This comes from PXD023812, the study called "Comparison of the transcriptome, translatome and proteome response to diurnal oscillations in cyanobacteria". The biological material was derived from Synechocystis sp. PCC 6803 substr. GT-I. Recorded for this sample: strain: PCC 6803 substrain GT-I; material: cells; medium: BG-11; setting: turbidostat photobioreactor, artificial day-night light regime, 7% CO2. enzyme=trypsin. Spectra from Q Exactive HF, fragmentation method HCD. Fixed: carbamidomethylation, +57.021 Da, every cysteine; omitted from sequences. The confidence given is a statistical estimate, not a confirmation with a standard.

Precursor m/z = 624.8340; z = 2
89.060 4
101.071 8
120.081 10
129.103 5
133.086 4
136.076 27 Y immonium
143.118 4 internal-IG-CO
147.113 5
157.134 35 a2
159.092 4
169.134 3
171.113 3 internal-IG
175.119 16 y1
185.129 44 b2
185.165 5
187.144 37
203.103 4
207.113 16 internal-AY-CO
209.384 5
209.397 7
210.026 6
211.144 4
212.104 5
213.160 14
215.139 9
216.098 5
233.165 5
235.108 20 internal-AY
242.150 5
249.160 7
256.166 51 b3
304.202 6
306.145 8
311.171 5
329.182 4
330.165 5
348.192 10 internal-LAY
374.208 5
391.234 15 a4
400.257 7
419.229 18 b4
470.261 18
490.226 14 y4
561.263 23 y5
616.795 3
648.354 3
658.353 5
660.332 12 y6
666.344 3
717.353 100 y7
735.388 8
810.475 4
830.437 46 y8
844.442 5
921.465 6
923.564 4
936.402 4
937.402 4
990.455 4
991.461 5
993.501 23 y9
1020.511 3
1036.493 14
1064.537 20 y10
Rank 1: ALAYIGVAGEER
Estimated probability: 0.99
Alternatives: none found
Mods: none | Calculated monoisotopic mass: 1247.6510 Da | Matched intensity: 63% | Observed mass: 1247.653 Da | Order not shown by the fragments: A1-L2, G9-E11
Another precursor seems to contribute: TLDWSATTVEK [z=2] - y1 147.113, b2 215.139, b3 330.165, y6 648.354, y7 735.388, y8 921.465, y9 1036.493